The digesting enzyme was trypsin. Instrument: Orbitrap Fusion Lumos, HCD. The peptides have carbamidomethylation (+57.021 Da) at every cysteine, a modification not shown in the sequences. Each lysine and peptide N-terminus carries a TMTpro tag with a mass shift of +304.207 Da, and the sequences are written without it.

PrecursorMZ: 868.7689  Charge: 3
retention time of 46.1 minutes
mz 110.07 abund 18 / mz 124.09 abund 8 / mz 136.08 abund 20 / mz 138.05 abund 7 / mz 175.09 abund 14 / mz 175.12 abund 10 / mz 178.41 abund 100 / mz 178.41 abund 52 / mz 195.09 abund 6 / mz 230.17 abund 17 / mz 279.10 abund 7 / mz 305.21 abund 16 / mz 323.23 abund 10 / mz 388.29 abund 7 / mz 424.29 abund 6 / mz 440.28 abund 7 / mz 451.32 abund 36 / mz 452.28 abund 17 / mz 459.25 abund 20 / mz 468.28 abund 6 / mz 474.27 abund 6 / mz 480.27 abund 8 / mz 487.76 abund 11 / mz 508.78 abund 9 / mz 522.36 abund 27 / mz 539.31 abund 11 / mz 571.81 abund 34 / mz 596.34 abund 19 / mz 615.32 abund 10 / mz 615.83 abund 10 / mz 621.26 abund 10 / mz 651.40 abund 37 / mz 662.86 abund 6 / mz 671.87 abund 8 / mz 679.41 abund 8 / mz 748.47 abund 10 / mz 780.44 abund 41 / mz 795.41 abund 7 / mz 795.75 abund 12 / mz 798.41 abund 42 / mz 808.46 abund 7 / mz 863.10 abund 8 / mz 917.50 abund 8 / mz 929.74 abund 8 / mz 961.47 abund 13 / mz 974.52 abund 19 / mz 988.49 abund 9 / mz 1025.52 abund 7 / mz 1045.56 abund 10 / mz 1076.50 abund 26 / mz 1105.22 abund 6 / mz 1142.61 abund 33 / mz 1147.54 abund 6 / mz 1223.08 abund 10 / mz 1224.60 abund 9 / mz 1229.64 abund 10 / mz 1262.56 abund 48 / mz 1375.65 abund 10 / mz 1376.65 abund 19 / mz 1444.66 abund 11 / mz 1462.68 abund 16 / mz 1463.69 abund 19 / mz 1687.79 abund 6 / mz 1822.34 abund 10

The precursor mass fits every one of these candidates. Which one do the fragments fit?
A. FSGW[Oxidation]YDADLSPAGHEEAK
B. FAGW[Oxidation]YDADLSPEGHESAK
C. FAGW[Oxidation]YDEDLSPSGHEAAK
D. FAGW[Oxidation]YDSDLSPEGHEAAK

A
b and y ion matches: 25 for A, 3 for B, 3 for C and 13 for D.

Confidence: 90%
Peak annotations: 110.07 = immonium H | 136.08 = immonium Y | 195.09 = int(GH) | 279.10 = int(YD) | 305.21 = cleaved tag | 424.29 = a1 | 451.32 = y1 | 452.28 = b1 | 459.25 = y5²⁺ | 487.76 = y6²⁺ | 522.36 = y2 | 539.31 = b2 | 571.81 = y8²⁺ | 596.34 = b3 | 615.32 = y9²⁺ | 615.83 = y9²⁺ M+1 | 621.26 = int(PAGHEE) | 651.40 = y3 | 662.86 = y10-H2O²⁺ | 671.87 = y10²⁺ | 780.44 = y4 | 798.41 = b4 | 863.10 = prec-NH3³⁺ | 917.50 = y5 | 961.47 = b5 | 974.52 = y6 | 1045.56 = y7 | 1076.50 = b6 | 1142.61 = y8 | 1147.54 = b7 | 1229.64 = y9 | 1262.56 = b8 | 1375.65 = b9 | 1444.66 = b10-H2O | 1462.68 = b10 | 1463.69 = b10 M+1 | 1687.79 = b13